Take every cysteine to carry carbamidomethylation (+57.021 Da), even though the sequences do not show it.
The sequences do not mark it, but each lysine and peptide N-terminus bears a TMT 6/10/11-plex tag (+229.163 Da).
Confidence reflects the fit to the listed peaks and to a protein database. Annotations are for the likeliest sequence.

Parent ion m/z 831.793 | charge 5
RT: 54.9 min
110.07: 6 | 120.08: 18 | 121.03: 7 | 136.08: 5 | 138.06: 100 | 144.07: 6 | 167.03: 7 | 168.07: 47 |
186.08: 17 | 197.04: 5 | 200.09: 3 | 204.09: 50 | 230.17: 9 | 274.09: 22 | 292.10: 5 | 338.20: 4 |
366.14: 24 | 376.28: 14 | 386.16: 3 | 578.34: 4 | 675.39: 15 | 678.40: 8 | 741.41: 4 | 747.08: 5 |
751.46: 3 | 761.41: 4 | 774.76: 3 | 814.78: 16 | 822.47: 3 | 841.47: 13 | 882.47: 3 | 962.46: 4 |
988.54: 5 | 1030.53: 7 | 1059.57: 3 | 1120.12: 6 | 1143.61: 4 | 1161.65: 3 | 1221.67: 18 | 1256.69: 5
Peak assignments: y1 = 376.28; b7 = 1030.53; b8 = 1143.61; b9 = 1256.69; b11++ = 761.41; HexNAc fragment = 138.06; HexNAc fragment = 144.07; HexNAc-2H2O = 168.07; HexNAc-H2O = 186.08; HexNAc = 204.09; NeuAc-H2O = 274.09; NeuAc = 292.10; HexHexNAc = 366.14; Y0+++ = 747.08; Y1+++ = 814.78; Y0++ = 1120.12; Y1++ = 1221.67; immonium H = 110.07; tag ion = 230.17
Proposed peptides:
- DLQSLEDILHQVEN[Glycan:HexNAc4Hex5NeuAc1]K isolated at M+2 (0.90)
Modified residues: an N-glycan of composition HexNAc4Hex5NeuAc1 on N14 | Calculated monoisotopic mass: 4151.9032 Da | Intensity explained: 74% | Bond coverage: 5 of 14 | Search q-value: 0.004 | From protein: Fibrinogen gamma chain (FGG, P02679) | Location: 65-79 | Organism: Homo sapiens | Measured neutral mass: 4153.929 Da (M+2 peak)

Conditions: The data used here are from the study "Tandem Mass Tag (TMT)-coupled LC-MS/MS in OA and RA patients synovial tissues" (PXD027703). Organism of origin: Homo sapiens. The sample: run type: fraction series; material: synovial tissue; mixed groups: rheumatoid arthritis pools and osteoarthritis pools; extract: high pH reversed-phase peptide fraction. Enzymatic digestion was performed using trypsin. Acquisition: HCD on Q Exactive.